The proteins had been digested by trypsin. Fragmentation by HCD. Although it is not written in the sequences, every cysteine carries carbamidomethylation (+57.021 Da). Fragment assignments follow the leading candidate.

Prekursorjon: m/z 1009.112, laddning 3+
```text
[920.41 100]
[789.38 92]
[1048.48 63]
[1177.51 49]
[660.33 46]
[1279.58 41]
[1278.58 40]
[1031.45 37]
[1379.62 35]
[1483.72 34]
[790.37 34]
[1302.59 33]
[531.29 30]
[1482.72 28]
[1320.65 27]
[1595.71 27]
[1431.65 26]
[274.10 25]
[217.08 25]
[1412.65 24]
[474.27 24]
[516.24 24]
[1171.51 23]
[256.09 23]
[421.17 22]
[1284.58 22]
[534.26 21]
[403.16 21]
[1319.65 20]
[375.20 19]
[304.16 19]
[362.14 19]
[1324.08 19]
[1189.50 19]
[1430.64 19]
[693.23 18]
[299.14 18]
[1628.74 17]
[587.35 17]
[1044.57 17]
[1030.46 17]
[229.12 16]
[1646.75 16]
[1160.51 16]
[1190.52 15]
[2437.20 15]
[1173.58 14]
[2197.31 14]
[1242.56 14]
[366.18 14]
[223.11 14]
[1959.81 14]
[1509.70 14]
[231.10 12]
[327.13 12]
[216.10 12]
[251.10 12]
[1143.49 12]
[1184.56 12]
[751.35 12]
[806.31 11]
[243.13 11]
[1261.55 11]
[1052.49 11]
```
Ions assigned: 304.16 -> y2 +ER, 531.29 -> y4 +NL, 660.33 -> y5 +E, 789.38 -> y6 +E, 920.41 -> y7 +M, 1048.48 -> y8 +Q, 1177.51 -> y9 +E, 1278.58 -> y10 +T, 1379.62 -> y11 +T, 1595.71 -> y13 +SE, 217.08 -> b2 +ES, 1189.50 -> b10, 1302.59 -> b11 +L, 1430.64 -> b12 +Q, 1646.75 -> b14 +SE, 1030.46 -> y8-H2O, 1031.45 -> y8-NH3, 1160.51 -> y9-NH3, 1261.55 -> y10-NH3, 362.14 -> b3-H2O, 693.23 -> b6-H2O, 806.31 -> b7-H2O, 1171.51 -> b10-H2O, 1284.58 -> b11-H2O, 1412.65 -> b12-H2O, 1959.81 -> b17-H2O, 216.10 -> internal QS, 223.11 -> internal SY-CO, 229.12 -> internal DI, 231.10 -> internal ET, 243.13 -> internal EL, 251.10 -> internal SY, 366.18 -> internal VHE, 1431.65 -> b12 13C
First choice: ESYSEDIVHELQSETTEQMEENLER
Confidence: very strong, 99%
Close rivals: -
Mods: none
Molecular formula: C124H193N33O53S
Theoretical neutral mass: 3024.3142 Da
Cleavages seen: 13 of 24
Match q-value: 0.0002
Observed mass: 3024.314 Da
Likely interfering peptide: DGTFIYFEDNAGVIVNNK, charge 2, m/z 1008.49; its peaks: 274.10 -> b3, 375.20 -> y3, 421.17 -> b4, 474.27 -> y4, 534.26 -> b5, 587.35 -> y5, 1482.72 -> y13